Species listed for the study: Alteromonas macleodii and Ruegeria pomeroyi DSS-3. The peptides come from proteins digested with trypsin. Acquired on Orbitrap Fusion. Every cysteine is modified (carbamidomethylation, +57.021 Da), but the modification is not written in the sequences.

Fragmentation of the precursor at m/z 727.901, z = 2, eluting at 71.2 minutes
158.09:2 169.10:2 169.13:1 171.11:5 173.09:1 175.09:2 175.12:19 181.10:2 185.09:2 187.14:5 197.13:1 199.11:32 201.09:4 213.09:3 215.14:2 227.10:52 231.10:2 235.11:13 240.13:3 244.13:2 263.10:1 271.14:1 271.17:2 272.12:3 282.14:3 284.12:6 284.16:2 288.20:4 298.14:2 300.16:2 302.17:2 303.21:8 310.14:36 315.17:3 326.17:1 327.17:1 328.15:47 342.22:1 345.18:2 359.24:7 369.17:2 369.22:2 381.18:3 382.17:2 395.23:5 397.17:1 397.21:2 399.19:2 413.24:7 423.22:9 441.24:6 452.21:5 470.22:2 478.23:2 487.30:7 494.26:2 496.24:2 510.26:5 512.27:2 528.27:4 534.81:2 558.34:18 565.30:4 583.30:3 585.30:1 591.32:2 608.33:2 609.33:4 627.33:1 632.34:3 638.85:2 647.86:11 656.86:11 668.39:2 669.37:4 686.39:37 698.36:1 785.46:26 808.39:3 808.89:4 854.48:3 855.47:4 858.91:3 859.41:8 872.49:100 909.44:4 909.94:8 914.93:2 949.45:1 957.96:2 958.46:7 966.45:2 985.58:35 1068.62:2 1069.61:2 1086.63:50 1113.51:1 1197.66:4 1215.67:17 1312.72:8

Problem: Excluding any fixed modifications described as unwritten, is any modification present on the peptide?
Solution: No modification to report.

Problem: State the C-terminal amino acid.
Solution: Arginine (R)

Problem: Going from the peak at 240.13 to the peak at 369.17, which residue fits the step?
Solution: The gap is 129.04, which matches glutamate (E), residue mass 129.04.

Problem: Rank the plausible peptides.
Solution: AAPETISVQAQALR
Assignment confidence: 99%

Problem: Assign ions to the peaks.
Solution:
158.09 → y1-NH3
169.10 → int(AP)
175.12 → y1
187.14 → int(TI-CO)
197.13 → int(TI-H2O)
199.11 → int(PE-CO)
213.09 → int(ET-H2O)
215.14 → int(TI)
227.10 → int(PE)
231.10 → int(ET)
240.13 → b3
271.17 → y2-NH3
284.16 → int(TIS-H2O)
288.20 → y2
298.14 → int(APE)
302.17 → int(TIS)
310.14 → int(PET-H2O)
315.17 → int(SVQ)
328.15 → int(PET)
342.22 → y3-NH3
359.24 → y3
369.17 → b4
399.19 → int(APET)
441.24 → int(PETI)
452.21 → b5-H2O
487.30 → y4
528.27 → int(PETIS)
534.81 → y10-H2O++
558.34 → y5
565.30 → b6-H2O
583.30 → b6
647.86 → y12-H2O++
656.86 → y12++
669.37 → y6-NH3
686.39 → y6
785.46 → y7
854.48 → y8-H2O
855.47 → y8-NH3
872.49 → y8
985.58 → y9
1068.62 → y10-H2O
1086.63 → y10
1197.66 → y11-H2O
1215.67 → y11
1312.72 → y12

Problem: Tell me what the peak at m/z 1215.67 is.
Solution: The ion y11 accounts for m/z 1215.67: the last 11 residues (ETISVQAQALR), charge 1+.

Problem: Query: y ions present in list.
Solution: y1, y2, y3, y4, y5, y6, y7, y8, y9, y10, y11 and y12.